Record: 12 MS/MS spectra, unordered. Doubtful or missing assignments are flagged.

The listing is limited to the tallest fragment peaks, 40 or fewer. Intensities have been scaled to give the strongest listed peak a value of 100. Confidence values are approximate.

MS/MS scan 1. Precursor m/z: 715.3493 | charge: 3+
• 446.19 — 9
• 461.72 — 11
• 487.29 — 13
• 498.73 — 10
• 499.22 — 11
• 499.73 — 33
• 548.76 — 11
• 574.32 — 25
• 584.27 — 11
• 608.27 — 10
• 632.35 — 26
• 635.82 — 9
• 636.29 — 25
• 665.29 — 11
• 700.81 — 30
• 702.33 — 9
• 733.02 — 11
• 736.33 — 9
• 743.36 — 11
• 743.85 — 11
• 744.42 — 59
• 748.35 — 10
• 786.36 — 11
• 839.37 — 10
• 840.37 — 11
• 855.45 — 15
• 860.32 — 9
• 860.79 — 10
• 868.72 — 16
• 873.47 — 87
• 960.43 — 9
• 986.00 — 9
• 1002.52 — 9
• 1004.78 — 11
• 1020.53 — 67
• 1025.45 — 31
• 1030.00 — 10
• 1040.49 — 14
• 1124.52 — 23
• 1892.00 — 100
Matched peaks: 487.29: y5; 574.32: y6; 636.29: b12++; 700.81: b13++; 744.42: y8; 748.35: b14-H2O++; 839.37: b9; 840.37: b9 13C; 855.45: y9-H2O; 873.47: y9; 1002.52: y10-H2O; 1020.53: y10; 1025.45: b10; 1124.52: b11
Call: SSN[+0.9840]AGHQGVWVFEIGSPATAK (favoured) or SSNAGHQ[+0.9840]GVWVFEIGSPATAK (outside chance)
The fragments leave the site open.
Protein's organism: Mus musculus
Neutral mass: 2143.026 Da

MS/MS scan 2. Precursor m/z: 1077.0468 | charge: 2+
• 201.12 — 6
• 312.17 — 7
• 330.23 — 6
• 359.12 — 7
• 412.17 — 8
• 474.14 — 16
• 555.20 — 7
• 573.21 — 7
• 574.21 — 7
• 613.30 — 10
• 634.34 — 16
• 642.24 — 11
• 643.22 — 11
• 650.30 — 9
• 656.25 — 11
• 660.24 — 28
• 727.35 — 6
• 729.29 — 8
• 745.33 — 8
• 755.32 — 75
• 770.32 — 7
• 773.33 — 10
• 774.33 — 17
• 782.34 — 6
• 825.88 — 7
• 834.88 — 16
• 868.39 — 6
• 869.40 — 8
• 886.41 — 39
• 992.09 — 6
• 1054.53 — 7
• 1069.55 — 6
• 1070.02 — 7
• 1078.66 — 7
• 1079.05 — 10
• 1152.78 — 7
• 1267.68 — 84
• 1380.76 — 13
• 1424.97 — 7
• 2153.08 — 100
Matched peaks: 201.12: SI internal; 312.17: y2; 359.12: b3; 474.14: b4; 555.20: b5-H2O; 573.21: b5; 613.30: y5; 634.34: y11++; 642.24: b6-H2O; 643.22: b6-NH3; 660.24: b6; 745.33: a7; 755.32: b7-H2O; 773.33: b7; 868.39: b8-H2O; 869.40: b8-NH3; 886.41: b8; 1267.68: y11; 1380.76: y12; 2153.08: p
Call: N[+0.9840]NEDVSIIPPLFTVSVDHR (favoured) or NN[+0.9840]EDVSIIPPLFTVSVDHR (outside chance)
The fragments leave the site open.
Protein's organism: Mus musculus
Neutral mass: 2152.079 Da

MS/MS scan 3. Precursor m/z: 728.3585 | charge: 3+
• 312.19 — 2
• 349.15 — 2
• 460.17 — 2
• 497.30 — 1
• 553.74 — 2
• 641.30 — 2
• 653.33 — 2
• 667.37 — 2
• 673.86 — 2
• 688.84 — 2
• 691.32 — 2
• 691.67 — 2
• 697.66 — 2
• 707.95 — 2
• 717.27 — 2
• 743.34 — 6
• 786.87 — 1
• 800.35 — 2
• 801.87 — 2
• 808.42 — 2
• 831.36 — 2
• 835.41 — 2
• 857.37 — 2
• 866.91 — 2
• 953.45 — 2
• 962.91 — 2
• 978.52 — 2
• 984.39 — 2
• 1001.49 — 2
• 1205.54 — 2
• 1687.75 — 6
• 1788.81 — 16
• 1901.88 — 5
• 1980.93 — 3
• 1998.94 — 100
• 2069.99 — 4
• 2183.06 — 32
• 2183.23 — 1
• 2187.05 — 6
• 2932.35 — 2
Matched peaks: 312.19: PIT internal; 743.34: y15++; 808.42: y8; 978.52: y10; 1205.54: b12; 1687.75: y17; 1788.81: y18; 1901.88: y19; 1980.93: y20-H2O; 1998.94: y20; 2069.99: y21; 2183.06: p
Call: LAPITSDPTEAAAVGAVEASFK, carrying a potassium ion in place of a proton (+37.956 Da) at an undetermined site (uncertain)
Neutral mass: 2182.054 Da

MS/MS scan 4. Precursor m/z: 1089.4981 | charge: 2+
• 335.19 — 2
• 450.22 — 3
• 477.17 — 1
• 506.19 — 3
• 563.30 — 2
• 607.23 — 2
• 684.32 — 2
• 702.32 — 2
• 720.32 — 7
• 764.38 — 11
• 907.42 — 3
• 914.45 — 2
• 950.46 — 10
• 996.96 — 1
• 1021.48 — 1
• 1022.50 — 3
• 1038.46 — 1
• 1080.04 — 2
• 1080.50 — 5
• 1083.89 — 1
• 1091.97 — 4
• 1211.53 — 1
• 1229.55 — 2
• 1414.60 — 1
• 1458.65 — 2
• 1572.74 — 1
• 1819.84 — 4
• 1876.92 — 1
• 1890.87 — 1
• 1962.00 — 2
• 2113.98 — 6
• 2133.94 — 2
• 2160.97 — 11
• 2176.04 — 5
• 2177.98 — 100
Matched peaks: 335.19: y3; 450.22: y4; 506.19: b5; 563.30: y5; 607.23: b6; 702.32: b7-H2O; 720.32: b7; 764.38: y7; 950.46: y8; 1021.48: y9; 1080.50: p-H2O++; 1414.60: b13; 1458.65: y13; 1819.84: y16; 1890.87: y17
Call: GETAM[+15.9949]TIN[-17.0265]GPWAWSNIDTSK (favoured)
Neutral mass: 2176.982 Da

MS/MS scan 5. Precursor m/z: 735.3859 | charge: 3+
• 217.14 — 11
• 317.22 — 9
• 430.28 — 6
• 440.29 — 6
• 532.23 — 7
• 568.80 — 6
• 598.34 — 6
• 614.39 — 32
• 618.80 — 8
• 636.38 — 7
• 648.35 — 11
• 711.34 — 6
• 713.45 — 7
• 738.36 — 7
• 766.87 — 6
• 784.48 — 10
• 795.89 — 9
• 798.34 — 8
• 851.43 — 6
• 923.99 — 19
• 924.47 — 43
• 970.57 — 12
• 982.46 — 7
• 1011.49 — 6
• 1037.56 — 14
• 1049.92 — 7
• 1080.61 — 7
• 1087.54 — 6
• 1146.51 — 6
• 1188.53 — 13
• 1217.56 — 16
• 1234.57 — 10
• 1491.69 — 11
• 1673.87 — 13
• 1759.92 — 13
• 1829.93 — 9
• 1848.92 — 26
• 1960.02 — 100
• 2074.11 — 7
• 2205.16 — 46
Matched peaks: 217.14: a2; 317.22: y3; 614.39: y6; 713.45: y7; 784.48: y8; 795.89: b14++; 798.34: b7; 923.99: y17++; 970.57: y9; 1234.57: b11; 1491.69: b13; 1759.92: y16; 1829.93: y17-NH3; 1960.02: y18
Call: MLISSEDVLHSWAVPSLGLK and a sodium ion in place of a proton (+21.982 Da), position not fixed by the fragments (uncertain)
Neutral mass: 2203.136 Da

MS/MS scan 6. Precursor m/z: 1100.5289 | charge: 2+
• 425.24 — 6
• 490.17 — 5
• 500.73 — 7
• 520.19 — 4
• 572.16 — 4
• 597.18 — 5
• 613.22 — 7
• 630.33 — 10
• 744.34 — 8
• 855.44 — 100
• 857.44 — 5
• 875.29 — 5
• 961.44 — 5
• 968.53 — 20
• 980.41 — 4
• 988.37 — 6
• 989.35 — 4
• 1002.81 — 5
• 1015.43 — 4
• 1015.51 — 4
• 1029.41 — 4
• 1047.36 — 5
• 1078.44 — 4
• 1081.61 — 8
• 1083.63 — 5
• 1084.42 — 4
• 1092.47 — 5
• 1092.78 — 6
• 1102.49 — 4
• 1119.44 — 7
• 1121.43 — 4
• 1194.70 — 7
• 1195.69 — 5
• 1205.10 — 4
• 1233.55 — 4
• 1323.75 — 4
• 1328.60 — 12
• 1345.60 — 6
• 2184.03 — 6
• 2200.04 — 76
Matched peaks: 613.22: b6-NH3; 630.33: y5; 855.44: y7; 968.53: y8; 1081.61: y9; 1119.44: b10; 1194.70: y10; 1323.75: y11; 1328.60: b12-NH3; 1345.60: b12; 2200.04: p
Call: NTNDANSC[+57.0215]Q[+0.9840]IIIPQNQVNR (favoured) or NTNDAN[+0.9840]SC[+57.0215]QIIIPQNQVNR (outside chance) or NTN[+0.9840]DANSC[+57.0215]QIIIPQNQVNR (outside chance)
The fragments leave the site open.
Neutral mass: 2199.043 Da

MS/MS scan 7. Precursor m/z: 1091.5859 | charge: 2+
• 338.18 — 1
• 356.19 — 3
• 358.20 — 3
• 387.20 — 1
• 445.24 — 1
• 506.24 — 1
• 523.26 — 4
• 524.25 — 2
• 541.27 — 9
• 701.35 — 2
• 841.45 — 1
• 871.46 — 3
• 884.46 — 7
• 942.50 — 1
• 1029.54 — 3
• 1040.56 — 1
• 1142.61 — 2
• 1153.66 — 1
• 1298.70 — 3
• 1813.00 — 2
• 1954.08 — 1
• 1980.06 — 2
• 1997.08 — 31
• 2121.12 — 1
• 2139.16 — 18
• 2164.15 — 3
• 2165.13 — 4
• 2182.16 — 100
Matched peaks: 338.18: PSK[+43.0058]-H2O internal; 356.19: PSK[+43.0058] internal; 358.20: y3; 445.24: y4; 523.26: b5-H2O; 524.25: b5-NH3; 541.27: b5; 701.35: y7; 871.46: y9; 884.46: b8; 942.50: y10; 1029.54: y11; 1040.56: b10; 1142.61: y12; 1298.70: y14; 1813.00: y18; 1980.06: y20-NH3; 1997.08: y20; 2182.16: p
Call: GQPSK[+43.0058]PFVGVLSAGINAASPNK (probable)
Modified residues: carbamylation on K5
Chemical formula: C96H156N28O30
Protein's organism: Escherichia coli
Neutral mass: 2181.157 Da
Order not shown by the fragments: G1-Q2, P3-S4, P6-V8, G9-V10, G14-I15, N16-A18, P20-K22

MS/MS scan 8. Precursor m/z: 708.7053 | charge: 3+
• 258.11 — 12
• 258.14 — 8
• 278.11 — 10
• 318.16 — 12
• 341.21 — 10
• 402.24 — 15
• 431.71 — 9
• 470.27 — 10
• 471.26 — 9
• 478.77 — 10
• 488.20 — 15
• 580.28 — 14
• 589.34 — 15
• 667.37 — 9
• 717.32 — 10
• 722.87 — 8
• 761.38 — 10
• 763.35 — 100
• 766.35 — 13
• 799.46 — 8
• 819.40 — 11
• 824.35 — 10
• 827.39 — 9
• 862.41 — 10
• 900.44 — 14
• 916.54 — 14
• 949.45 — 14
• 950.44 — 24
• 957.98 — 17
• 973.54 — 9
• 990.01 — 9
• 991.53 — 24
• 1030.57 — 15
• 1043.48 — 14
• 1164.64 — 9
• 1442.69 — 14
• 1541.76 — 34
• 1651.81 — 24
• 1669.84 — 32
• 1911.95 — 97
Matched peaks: none
Call: not identified
Neutral mass: 2123.094 Da

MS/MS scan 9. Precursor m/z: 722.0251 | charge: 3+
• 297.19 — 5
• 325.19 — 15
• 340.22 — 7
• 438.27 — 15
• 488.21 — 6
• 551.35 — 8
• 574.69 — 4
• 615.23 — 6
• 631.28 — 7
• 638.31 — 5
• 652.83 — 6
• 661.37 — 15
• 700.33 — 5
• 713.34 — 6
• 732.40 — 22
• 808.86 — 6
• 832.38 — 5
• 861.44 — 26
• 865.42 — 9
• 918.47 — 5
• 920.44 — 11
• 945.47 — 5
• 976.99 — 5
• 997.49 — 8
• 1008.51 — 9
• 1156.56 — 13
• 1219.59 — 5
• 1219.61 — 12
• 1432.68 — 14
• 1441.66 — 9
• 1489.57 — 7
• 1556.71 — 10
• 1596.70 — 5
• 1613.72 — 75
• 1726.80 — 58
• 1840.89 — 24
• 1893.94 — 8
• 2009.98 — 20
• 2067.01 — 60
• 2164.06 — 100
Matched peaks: 325.19: b4; 438.27: b5; 488.21: PNFE internal; 551.35: b6; 661.37: y6; 732.40: y7; 861.44: y8; 920.44: y17++; 945.47: b10; 976.99: y18++; 1008.51: y9; 1156.56: b12; 1219.61: y11; 1432.68: b14; 1441.66: y13; 1556.71: y14; 1596.70: y15-NH3; 1613.72: y15; 1726.80: y16; 2009.98: y19; 2067.01: y20; 2164.06: p
Call: PGGLLLGDEAPNFEANTTIGR with a sodium ion in place of a proton (+21.982 Da) (unlocalised) (probable)
Protein's organism: Mus musculus
Neutral mass: 2163.053 Da

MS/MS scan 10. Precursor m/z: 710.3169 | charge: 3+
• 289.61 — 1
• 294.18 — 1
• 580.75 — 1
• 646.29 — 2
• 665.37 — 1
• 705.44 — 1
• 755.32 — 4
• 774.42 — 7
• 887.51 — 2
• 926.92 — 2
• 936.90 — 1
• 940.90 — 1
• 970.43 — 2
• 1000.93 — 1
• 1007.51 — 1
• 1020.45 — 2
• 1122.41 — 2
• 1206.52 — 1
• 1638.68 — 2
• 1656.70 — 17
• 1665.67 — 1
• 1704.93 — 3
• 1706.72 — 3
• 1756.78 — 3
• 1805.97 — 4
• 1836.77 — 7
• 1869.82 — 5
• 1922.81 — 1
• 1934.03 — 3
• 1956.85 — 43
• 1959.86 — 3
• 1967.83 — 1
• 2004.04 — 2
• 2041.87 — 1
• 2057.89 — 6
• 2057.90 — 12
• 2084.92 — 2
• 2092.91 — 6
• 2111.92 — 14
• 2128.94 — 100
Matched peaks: 294.18: y2; 580.75: y9++; 755.32: y12++; 1007.51: y8; 1020.45: y17-H2O++; 1656.70: y13; 1706.72: b15; 1869.82: y15; 1956.85: y16; 2057.90: y17; 2128.94: p
Call: ATSNVFAMFDQSQIQEFK plus a potassium ion in place of a proton (+37.956 Da), site not determined (probable)
Neutral mass: 2127.929 Da

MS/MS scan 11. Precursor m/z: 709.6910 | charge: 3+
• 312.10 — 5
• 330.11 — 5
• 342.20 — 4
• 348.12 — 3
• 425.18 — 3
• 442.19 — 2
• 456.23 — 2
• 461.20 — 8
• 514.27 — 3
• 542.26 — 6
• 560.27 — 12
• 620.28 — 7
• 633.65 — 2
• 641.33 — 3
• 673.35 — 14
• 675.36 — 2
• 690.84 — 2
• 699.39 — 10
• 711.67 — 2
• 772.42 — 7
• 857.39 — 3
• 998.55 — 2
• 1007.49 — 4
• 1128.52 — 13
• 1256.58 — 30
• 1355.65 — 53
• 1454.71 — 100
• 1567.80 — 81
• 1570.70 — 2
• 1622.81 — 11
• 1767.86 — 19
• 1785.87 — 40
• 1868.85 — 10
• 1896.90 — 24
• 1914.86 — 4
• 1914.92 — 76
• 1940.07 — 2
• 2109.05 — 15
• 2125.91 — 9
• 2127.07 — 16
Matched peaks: 330.11: EW[+31.9898]-H2O internal; 342.20: b3; 348.12: EW[+31.9898] internal; 456.23: y8++; 461.20: EW[+31.9898]I internal; 542.26: b4-H2O; 560.27: b4; 620.28: y11-NH3++; 673.35: b5; 699.39: y6; 772.42: b6; 1007.49: y17++; 1128.52: y10; 1256.58: y11; 1355.65: y12; 1454.71: y13; 1567.80: y14; 1767.86: y15-H2O; 1785.87: y15; 1896.90: y16-H2O; 1914.92: y16; 2127.07: p
Call: LVEW[+31.9898]IVVQC[+57.0215]GPDVGRPDR (probable)
Modified residues: dioxidation on W4 and carbamidomethylation on C9
Chemical formula: C92H147N27O29S
Protein's organism: Mus musculus
Neutral mass: 2126.051 Da
Order not shown by the fragments: C9-G10, P11-D12, V13-R18

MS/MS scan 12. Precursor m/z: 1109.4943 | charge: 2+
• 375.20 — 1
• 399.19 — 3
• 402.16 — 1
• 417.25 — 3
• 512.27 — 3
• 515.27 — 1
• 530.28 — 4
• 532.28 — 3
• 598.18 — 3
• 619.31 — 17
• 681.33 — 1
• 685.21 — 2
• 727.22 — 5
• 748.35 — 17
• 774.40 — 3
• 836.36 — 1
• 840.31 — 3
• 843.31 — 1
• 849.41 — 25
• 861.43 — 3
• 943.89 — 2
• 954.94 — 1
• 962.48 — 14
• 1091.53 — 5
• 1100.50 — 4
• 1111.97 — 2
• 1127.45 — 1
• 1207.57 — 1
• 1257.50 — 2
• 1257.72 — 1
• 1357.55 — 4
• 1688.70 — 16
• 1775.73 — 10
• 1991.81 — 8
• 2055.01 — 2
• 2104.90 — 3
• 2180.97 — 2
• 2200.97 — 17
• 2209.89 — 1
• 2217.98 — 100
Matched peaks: 417.25: y3; 512.27: b5-H2O; 530.28: b5; 532.28: y4; 598.18: PFSC[+47.9847]D internal; 619.31: y5; 727.22: PFSC[+47.9847]DE internal; 748.35: y6; 774.40: b7; 849.41: y7; 861.43: b8; 943.89: y16-H2O++; 962.48: y8; 1091.53: y9; 1100.50: p-H2O++; 1127.45: b10; 1357.55: y11; 1688.70: y14; 1775.73: y15; 1991.81: y17; 2104.90: y18; 2217.98: p
Call: LLSESPFSC[+47.9847]DELTESDNKR (probable)
Modified residues: trioxidation on C9
Chemical formula: C90H144N24O39S
Protein's organism: Mus musculus
Neutral mass: 2216.974 Da
Order not shown by the fragments: S3-E4, P6-F7, C9-D10, N17-R19

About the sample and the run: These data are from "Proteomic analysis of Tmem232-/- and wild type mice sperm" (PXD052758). Organism(s): Mus musculus. Sperm lysed in 8 M urea with protease inhibitors, sonicated, BCA-quantified, trypsin-digested, TMT-labelled; UPLC coupled to timsTOF Pro; MaxQuant search against UniProt mouse. Cleavage enzyme: trypsin. Analysis was carried out on timsTOF Pro. Fragments with a clear isotope pattern were recalculated as singly charged ions.